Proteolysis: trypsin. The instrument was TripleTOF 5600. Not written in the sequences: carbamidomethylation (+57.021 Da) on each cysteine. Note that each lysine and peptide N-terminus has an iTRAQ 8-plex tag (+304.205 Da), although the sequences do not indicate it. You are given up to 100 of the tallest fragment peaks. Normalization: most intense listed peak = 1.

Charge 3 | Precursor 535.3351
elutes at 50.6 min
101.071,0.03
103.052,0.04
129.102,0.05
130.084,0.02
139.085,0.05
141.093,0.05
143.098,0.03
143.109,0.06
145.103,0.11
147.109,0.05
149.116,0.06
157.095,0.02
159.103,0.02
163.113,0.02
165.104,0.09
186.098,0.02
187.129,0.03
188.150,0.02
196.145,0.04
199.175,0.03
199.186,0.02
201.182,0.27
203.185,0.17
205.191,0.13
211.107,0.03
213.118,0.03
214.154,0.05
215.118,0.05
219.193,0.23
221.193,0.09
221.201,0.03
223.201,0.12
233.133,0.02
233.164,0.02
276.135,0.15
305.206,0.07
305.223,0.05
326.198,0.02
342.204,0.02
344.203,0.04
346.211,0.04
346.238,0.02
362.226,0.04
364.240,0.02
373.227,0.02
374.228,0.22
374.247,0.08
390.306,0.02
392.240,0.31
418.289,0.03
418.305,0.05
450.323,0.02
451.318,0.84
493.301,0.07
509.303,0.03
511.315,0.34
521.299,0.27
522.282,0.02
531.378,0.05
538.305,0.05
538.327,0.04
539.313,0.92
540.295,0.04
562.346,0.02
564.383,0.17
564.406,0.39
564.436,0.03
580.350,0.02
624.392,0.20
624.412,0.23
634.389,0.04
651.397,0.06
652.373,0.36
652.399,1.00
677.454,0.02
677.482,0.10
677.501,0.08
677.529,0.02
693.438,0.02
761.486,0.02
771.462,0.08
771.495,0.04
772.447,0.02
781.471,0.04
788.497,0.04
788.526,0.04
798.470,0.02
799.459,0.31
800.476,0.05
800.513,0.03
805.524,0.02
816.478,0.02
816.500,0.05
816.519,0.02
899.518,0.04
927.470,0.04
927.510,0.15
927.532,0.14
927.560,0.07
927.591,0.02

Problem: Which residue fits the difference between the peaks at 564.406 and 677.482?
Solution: The step is 113.076; leucine or isoleucine (L/I) has residue mass 113.084 and matches it.

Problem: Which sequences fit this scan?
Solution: SFLFQLLK
Match confidence: high, 99%

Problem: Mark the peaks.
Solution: 451.318 = y1 | 564.406 = y2 | 677.482 = y3 | 392.240 = b1 | 539.313 = b2 | 652.399 = b3 | 799.459 = b4 | 927.532 = b5 | 788.526 = y4-NH3 | 521.299 = b2-H2O | 634.389 = b3-H2O | 511.315 = a2 | 624.412 = a3 | 276.135 = int. FQ | 101.071 = imm(Q)

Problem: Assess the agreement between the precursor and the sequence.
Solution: The m/z should be 535.3392 in theory, so the error is -7.7 ppm.